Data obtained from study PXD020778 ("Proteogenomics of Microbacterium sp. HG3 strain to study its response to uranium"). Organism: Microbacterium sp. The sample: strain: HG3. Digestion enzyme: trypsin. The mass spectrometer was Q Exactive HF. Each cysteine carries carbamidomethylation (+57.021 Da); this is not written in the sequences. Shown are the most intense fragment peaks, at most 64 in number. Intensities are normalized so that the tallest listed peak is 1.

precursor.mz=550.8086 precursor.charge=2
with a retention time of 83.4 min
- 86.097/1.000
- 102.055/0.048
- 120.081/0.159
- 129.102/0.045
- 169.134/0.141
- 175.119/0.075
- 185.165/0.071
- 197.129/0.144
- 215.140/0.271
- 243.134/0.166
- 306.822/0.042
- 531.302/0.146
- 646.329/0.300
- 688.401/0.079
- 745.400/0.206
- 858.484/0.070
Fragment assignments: 175.119 [y1], 531.302 [y4], 646.329 [y5], 745.400 [y6], 858.484 [y7], 243.134 [b2], 102.055 [a1], 215.140 [a2], 86.097 [imm L/I]
Top hit: ELLVDAVWR
Confidence: 99%
PTMs: none
Formula: C51H81N13O14
Bond coverage: 5 of 8
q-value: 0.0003
Measured neutral mass: 1099.603 Da